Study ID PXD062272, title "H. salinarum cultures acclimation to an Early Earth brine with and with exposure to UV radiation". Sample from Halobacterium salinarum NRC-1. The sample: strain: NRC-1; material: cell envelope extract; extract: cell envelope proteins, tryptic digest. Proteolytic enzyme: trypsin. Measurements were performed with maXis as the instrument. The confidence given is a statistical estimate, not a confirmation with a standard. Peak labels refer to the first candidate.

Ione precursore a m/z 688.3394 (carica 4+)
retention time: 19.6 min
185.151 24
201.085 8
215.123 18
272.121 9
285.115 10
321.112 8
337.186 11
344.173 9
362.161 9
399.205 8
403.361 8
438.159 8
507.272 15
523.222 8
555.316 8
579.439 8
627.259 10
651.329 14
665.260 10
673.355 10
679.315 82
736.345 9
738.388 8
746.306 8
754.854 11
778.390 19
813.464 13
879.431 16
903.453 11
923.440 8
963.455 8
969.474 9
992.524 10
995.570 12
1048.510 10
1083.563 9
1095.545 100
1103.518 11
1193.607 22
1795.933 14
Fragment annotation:
m/z 679.315: y6
m/z 778.390: y7
m/z 879.431: y8
m/z 992.524: y9
m/z 1193.607: y12
m/z 813.464: b8
Rank 1: LVDGLTTIEATEGGEAGGSLTVMGTTNR (low)
Observed mass: 2749.328 Da